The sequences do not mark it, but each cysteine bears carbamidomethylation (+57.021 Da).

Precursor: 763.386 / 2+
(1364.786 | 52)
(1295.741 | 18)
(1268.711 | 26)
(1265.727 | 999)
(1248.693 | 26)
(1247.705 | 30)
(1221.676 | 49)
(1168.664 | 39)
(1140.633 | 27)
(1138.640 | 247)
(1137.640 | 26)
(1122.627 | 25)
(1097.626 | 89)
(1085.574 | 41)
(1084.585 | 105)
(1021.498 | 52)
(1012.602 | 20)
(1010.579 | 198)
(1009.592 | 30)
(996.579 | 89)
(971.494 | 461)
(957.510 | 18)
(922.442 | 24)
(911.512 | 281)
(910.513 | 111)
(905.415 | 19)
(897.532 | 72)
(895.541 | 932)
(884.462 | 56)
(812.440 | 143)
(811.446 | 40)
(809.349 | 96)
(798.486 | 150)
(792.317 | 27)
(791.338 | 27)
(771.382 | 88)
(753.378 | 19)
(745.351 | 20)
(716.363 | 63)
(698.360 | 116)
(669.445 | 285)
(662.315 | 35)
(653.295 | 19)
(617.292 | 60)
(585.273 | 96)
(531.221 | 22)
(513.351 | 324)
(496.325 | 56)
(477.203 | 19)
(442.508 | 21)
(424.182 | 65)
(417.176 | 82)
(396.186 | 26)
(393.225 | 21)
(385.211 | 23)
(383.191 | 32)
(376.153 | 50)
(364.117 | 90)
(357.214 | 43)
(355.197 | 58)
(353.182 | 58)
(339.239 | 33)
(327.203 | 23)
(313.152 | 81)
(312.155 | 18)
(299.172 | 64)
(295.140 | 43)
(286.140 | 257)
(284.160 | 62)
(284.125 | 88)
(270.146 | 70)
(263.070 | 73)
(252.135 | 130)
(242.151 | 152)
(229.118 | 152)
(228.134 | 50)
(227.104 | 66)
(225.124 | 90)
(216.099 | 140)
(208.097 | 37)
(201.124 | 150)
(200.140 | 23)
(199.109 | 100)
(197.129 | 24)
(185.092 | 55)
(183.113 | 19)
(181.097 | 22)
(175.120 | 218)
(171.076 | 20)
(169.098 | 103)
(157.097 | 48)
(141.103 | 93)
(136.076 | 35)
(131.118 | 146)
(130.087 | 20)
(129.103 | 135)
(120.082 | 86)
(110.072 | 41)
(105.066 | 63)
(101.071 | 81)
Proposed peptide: EPSQISINTYAFR
How sure: firm, 99%
Formula: C68H104N18O22
Matched intensity: 17%
Bond coverage: 7 of 12
Neutral mass: 1524.757 Da
Order not fixed by the main ion series: E1-P2, S3-Q4, N8-Y10, A11-F12
Fragment assignments: [(101.071, "imm. Q"), (120.082, "imm. F"), (136.076, "imm. Y"), (175.120, "y1"), (199.109, "a2"), (227.104, "b2"), (286.140, "a3"), (393.225, "y3"), (424.182, "b4-H2O"), (753.378, "y6-H2O"), (771.382, "y6"), (884.462, "y7"), (971.494, "y8"), (1084.585, "y9")]
Likely co-fragmented peptide: LQGFTDM(ox)IVPATTPEGVPIKR, 3+, precursor 762.75. Ions: b2 242.151, b3 299.172, y4 513.351, b6 662.315, y6 669.445, y7 798.486, b7 809.349, y8 895.541, b8 922.442, y12 1265.727

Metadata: Proteins were cut into peptides with trypsin. The instrument was Q Exactive.